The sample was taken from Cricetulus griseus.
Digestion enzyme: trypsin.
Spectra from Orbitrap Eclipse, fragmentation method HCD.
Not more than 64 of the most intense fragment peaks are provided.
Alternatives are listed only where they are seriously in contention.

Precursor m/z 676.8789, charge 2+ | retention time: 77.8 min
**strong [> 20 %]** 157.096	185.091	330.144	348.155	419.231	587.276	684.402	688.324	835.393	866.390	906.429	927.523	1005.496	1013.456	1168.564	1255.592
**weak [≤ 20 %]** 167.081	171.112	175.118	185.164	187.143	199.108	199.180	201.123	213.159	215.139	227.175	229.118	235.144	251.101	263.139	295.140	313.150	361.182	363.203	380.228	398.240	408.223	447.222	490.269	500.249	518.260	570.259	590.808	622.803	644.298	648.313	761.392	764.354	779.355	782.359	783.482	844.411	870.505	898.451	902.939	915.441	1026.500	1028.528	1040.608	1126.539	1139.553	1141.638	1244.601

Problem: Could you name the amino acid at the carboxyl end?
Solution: R = arginine.

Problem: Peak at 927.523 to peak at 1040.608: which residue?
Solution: Measured gap 113.085 versus residue mass 113.084: a match to leucine or isoleucine (L/I).

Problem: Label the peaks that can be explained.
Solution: y(1) = 175.118, y(6) = 684.402, y(8) = 870.505, y(9) = 927.523, y(10) = 1040.608, b(4) = 313.150, b(4)-H2O = 295.140, b(5)-H2O = 408.223

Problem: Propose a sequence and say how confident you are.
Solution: GGPTLGSVPIVAER
Estimated confidence: 99%

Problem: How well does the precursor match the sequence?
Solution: The error is -2.0 ppm relative to the theoretical m/z of 676.8803.

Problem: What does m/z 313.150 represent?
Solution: m/z 313.150 is assigned as b(4), that is, the first 4 residues (GGPT), charge 1+.

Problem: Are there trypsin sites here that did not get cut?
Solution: Count: 0.